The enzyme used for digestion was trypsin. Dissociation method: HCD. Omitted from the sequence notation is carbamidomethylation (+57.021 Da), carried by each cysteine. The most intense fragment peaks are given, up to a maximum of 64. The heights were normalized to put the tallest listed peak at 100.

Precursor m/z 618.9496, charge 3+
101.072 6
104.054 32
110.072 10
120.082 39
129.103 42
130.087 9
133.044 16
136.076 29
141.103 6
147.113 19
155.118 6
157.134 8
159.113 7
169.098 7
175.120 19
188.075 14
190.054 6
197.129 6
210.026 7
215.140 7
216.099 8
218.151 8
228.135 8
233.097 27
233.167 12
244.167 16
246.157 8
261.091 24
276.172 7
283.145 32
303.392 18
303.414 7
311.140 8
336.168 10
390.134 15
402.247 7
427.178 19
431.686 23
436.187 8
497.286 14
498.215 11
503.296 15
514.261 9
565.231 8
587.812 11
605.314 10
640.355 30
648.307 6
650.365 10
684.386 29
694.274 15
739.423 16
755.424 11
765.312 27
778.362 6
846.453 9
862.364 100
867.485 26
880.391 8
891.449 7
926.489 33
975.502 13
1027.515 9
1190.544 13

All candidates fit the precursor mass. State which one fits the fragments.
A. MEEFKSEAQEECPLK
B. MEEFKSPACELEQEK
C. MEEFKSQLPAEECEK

C, peptide MEEFKSQLPAEECEK. Matched b and y ions stand at 4 for A, 4 for B and 11 for C.

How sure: 99%
Annotated peaks: 101.072 [immonium Q], 104.054 [immonium M], 120.082 [immonium F], 129.103 [y1-H2O], 130.087 [y1-NH3], 133.044 [immonium C(cam)], 147.113 [y1], 233.097 [a2], 261.091 [b2], 390.134 [b3], 431.686 [y7++], 436.187 [y3], 565.231 [y4], 694.274 [y5], 765.312 [y6], 862.364 [y7], 880.391 [b7], 1190.544 [y10]